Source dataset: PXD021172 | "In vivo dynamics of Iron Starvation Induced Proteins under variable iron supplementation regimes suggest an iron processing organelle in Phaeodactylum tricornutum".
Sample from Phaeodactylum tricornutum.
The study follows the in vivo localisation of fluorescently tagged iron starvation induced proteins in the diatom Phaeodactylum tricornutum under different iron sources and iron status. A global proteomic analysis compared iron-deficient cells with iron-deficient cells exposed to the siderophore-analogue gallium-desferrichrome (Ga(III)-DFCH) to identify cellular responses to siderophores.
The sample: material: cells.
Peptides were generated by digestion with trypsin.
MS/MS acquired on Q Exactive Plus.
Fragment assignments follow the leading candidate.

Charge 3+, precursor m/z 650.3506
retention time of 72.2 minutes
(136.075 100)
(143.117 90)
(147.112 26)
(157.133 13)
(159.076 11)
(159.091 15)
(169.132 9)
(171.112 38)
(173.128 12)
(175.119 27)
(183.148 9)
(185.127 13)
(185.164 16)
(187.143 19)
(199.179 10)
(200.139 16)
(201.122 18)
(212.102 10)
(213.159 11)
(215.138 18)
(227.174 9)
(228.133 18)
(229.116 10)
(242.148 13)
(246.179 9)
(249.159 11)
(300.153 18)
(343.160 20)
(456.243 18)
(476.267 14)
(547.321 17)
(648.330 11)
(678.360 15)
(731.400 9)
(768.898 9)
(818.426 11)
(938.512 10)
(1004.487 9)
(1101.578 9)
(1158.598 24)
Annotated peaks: 147.112 is y(1) | 246.179 is y(2) | 547.321 is y(5) | 678.360 is y(6) | 938.512 is y(8) | 1101.578 is y(9) | 648.330 is y(11)++ | 768.898 is y(14)++ | 171.112 is b(2) | 300.153 is b(3) | 1158.598 is b(11) | 143.117 is a(2) | 157.133 is LA-CO internal | 185.127 is LA internal | 242.148 is GLA internal | 136.075 is imm. Y
Peptide call: GLEIGLAHGYFLMGPFVK, 99%
PTMs: none
Monoisotopic mass: 1948.0281 Da
Mass error: +1.0 ppm
Explained intensity: 56%
Bonds covered: 11 of 17
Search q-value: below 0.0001
Source protein: Photosystem I reaction center subunit XI (psaL, A0T0M6)
Taxon: Phaeodactylum tricornutum
Precursor neutral mass: 1948.030 Da